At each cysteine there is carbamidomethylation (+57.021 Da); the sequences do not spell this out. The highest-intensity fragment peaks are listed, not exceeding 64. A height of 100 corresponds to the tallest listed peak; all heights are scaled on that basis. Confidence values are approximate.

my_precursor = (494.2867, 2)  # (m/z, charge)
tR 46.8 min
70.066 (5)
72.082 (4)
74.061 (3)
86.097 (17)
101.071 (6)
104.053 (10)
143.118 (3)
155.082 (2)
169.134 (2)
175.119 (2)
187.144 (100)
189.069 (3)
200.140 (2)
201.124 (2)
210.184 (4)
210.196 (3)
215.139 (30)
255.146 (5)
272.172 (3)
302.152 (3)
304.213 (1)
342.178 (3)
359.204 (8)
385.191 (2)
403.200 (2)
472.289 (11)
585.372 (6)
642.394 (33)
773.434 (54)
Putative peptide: TIMGLLSPR (0.99)
Mods: none
Molecular formula: C43H78N12O12S
Error: +0.6 ppm
Bonds covered: 7 of 8
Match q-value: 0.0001
From protein: High-affinity branched-chain amino acid transport ATP-binding protein (braG or livF, Q55753)
Position in protein: 62-70
Neutral mass: 986.559 Da
Order taken from the database: T1-I2
Peak annotations:
70.066 (5) P immonium
72.082 (4) ?
74.061 (3) a1
86.097 (17) L/I immonium
101.071 (6) ?
104.053 (10) M immonium
143.118 (3) ?
155.082 (2) ?
169.134 (2) ?
175.119 (2) y1
187.144 (100) a2
189.069 (3) MG internal
200.140 (2) ?
201.124 (2) LS internal
210.184 (4) ?
210.196 (3) ?
215.139 (30) b2
255.146 (5) y2-NH3
272.172 (3) y2
302.152 (3) IMG internal
304.213 (1) ?
342.178 (3) y3-NH3
359.204 (8) y3
385.191 (2) b4-H2O
403.200 (2) b4
472.289 (11) y4
585.372 (6) y5
642.394 (33) y6
773.434 (54) y7

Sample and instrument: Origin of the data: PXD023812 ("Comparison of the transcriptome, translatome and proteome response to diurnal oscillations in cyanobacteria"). Derived from Synechocystis sp. PCC 6803 substr. GT-I. Sample details: strain: PCC 6803 substrain GT-I; material: cells; medium: BG-11; setting: turbidostat photobioreactor, artificial day-night light regime, 7% CO2. For digestion, trypsin was used. Mass spectrometer Q Exactive HF, fragmentation HCD.